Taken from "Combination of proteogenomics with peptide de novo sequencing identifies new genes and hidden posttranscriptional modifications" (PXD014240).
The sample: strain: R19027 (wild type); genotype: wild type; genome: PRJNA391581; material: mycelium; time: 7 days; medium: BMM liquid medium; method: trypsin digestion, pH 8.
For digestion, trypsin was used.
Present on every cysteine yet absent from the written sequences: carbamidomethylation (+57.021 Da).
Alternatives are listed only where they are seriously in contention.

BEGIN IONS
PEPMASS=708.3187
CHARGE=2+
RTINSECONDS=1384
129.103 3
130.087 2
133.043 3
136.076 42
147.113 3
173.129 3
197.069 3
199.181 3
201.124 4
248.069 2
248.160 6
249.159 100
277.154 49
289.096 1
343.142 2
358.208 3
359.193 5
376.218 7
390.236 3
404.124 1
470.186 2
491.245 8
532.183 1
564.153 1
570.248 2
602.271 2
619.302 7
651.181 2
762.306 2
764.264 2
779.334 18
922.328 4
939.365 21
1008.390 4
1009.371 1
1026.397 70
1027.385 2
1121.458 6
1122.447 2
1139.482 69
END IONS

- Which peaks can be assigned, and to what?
  * 129.103 = y1-H2O
* 130.087 = y1-NH3
* 133.043 = C(cam) immonium
* 136.076 = Y immonium
* 147.113 = y1
* 173.129 = int LS-CO
* 201.124 = int LS
* 248.069 = int SC
* 248.160 = y2
* 249.159 = a2
* 277.154 = b2
* 289.096 = int CQ
* 358.208 = y3-H2O
* 359.193 = y3-NH3
* 376.218 = y3
* 390.236 = b3
* 404.124 = int CQD
* 470.186 = y7^2
* 491.245 = y4
* 532.183 = int CQDQ
* 564.153 = int CCQD
* 570.248 = y9^2
* 602.271 = y5-NH3
* 619.302 = y5
* 762.306 = y6-NH3
* 779.334 = y6
* 939.365 = y7
* 1008.390 = y8-H2O
* 1009.371 = y8-NH3
* 1026.397 = y8
* 1122.447 = y9-NH3
* 1139.482 = y9

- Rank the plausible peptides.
  YILSCCQDQTK
Reliability: high, 99%

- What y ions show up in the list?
  y1, y2, y3, y4, y5, y6, y7, y8 and y9.

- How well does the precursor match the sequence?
  The calculated value is m/z 708.3183, and the resulting error is +0.5 ppm.

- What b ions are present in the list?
  b2 and b3.

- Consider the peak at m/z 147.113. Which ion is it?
  m/z 147.113 = y1; the last residue (K), charge 1+.